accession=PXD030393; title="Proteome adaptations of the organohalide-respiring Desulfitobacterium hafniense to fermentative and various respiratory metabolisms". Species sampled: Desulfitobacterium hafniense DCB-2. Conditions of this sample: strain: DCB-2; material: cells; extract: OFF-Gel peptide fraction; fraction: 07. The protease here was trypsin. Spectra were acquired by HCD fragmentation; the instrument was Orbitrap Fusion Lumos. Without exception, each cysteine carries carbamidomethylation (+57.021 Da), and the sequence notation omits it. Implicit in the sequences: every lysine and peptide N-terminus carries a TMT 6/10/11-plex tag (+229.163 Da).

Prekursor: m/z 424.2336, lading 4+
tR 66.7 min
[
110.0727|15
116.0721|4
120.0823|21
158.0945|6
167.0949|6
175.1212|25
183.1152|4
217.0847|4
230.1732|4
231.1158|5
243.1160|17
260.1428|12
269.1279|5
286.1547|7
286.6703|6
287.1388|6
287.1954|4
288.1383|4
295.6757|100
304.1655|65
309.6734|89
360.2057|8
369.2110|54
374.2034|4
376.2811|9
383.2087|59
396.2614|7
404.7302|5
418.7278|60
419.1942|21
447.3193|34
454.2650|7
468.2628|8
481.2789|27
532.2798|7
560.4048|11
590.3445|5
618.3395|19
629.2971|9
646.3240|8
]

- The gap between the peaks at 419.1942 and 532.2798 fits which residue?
  Gap of 113.0856 observed, consistent with residue mass 113.0841 for leucine or isoleucine (L/I).

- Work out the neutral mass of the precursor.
  1692.905 Da, the result of (m/z minus 1.00728) times 4.

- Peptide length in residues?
  Residue count: 13.

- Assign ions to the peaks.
  175.1212 (y1); 304.1655 (y2); 419.1942 (y3); 532.2798 (y4); 646.3240 (y5); 287.1954 (b1); 481.2789 (b3); 618.3395 (b4); 309.6734 (b4++); 383.2087 (b5++); 418.7278 (b6++); 468.2628 (b7++); 158.0945 (y1-NH3); 286.1547 (y2-H2O); 287.1388 (y2-NH3); 629.2971 (y5-NH3); 374.2034 (b5-H2O++); 396.2614 (a2); 590.3445 (a4); 110.0727 (imm(H)); 120.0823 (imm(F)); 230.1732 (cleaved tag)

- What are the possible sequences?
  GHGHFAVLNLDER [99%]

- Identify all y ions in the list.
  y1, y2, y3, y4 and y5.